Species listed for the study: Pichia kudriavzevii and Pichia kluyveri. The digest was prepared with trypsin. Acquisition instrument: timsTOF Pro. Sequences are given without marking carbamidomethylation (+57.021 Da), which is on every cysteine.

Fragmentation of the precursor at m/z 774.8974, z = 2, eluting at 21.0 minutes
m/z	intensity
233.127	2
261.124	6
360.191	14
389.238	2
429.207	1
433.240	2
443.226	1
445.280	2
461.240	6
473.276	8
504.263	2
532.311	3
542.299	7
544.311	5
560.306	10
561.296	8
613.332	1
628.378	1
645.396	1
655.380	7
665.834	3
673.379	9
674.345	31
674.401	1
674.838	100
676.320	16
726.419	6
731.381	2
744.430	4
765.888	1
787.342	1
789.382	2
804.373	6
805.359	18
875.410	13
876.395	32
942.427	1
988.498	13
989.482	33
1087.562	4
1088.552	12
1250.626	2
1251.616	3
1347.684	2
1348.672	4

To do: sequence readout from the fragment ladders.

The 2+ precursor ion, m/z 774.8974, has neutral mass 1547.780 Da.

y ions, from the C-terminus, starting at water plus a proton (19.018):
y? 389.238: +370.220 = an unresolved gap
y? 504.263: +115.025 = D
y? 561.296: +57.033 = G
y? 676.320: +115.024 = possibly D
y? 805.359: +129.039 = E
y? 876.395: +71.036 = A
y? 989.482: +113.087 = L/I
y? 1088.552: +99.070 = V
y? 1251.616: +163.064 = Y
y? 1348.672: +97.056 = P
Delta mass, final y ion to intact peptide (MH+): 200.12 = a gap that could be L/I + S, or T + V

Here is the b series, read from the N-terminus and starting from a proton (1.007):
b? 461.240: +460.233 = an unresolved gap
b? 560.306: +99.066 = V
b? 744.430: +184.124 = a gap that could be A + L/I
b? 988.498: +244.068 = a gap that could be D + E

So far the sequence reads {200.12}PYVLAE{115.024}GD{370.220}, with masses in place of the unread parts. Leu and Ile weigh the same, so both are written L.

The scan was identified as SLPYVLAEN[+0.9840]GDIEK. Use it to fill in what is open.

SL weighs 200.116, for the gap of 200.12.
N[+0.9840] weighs 115.027, for the gap of 115.024.
IEK weighs 370.222, for the gap of 370.220.
The peptide's calculated mass is 1547.772 Da.

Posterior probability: 0.99
Marked peaks: int. PY-CO 233.13, int. PY 261.12, int. PYV 360.19, y3 389.24, b4-H2O 443.23, b4 461.24, int. LPYV 473.28, y4 504.26, a5 532.31, b5-H2O 542.30, int. PYVLA 544.31, b5 560.31, y5 561.30, b6-H2O 655.38, y12-H2O²⁺ 665.83, y12²⁺ 674.84, y6 676.32, b7-H2O 726.42, y13²⁺ 731.38, b7 744.43, parent-H2O²⁺ 765.89, y7-H2O 787.34, y7 805.36, y8 876.40, b9 988.50, y9 989.48, y10 1088.55, y11 1251.62, y12 1348.67